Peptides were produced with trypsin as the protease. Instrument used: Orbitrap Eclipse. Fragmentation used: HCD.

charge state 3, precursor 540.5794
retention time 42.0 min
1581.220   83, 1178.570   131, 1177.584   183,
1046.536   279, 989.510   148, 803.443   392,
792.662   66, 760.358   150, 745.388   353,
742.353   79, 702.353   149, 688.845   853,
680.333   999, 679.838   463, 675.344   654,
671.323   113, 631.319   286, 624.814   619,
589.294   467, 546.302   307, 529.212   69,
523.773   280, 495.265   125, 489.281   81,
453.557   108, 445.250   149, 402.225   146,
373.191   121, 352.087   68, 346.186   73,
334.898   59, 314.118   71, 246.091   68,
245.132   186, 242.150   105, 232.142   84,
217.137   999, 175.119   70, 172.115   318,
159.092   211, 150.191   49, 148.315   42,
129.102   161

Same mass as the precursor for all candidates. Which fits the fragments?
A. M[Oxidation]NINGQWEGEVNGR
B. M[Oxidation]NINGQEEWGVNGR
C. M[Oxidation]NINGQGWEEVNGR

A: M[Oxidation]NINGQWEGEVNGR.

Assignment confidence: highly likely
Peak assignments: imm(W) at 159.092; y1 at 175.119; y2 at 232.142; y3 at 346.186; y4 at 445.250; y12+++ at 453.557; b5-NH3 at 529.212; y6 at 631.319; y12-NH3++ at 671.323; y12++ at 679.838; y7-H2O at 742.353; y7 at 760.358
Further peaks fit a co-eluting peptide: MLQAMGWKEGSGLGR/3 at m/z 540.94, with b2 at 245.132; b3 at 373.191; y5 at 489.281; y6 at 546.302; y7 at 675.344; y8 at 803.443; y10 at 1046.536; y11 at 1177.584